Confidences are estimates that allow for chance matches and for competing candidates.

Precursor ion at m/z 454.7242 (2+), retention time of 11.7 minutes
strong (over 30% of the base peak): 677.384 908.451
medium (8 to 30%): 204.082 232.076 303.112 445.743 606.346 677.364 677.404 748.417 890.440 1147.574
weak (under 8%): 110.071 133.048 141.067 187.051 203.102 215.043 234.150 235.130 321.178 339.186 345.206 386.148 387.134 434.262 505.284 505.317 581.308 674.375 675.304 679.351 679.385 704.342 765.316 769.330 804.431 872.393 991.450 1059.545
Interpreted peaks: y2 +SK 234.150, y3 +S 321.178, y4 +L 434.262, y5 +A 505.284, y6 +T 606.346, y7 +A 677.384, y7(2+) 339.186, y8 +A 748.417, b2 +C[Carbamidomethyl]A 232.076, b3 +A 303.112, b7 675.304, b4-H2O 386.148, a1 133.048, a2 204.082, precursor 908.451
Top candidate: C[Carbamidomethyl]AATALSSK (90%)
Mods: carbamidomethylation on C1 | Calculated mass: 907.4433 Da | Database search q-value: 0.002 | Stretches of unproven order: S8-K9

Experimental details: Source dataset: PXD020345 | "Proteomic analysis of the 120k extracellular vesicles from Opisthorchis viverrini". The sample was obtained from Opisthorchis viverrini. The study characterises the proteome of purified 120k extracellular vesicles secreted by adult Opisthorchis viverrini liver flukes. The vesicles were split by sequential extraction into surface peptides released by trypsin shaving, intravesicular cargo proteins and membrane proteins. Cargo and membrane proteins were each run on a gel and cut into five slices. Sample conditions: material: 120k extracellular vesicles from adult worm excretory/secretory products; medium: RPMI 1640 with 1% glucose; extract: intravesicular cargo proteins (sonication release); fraction: gel slice 2. Peptides were generated by digestion with trypsin. The spectra were recorded on TripleTOF 6600.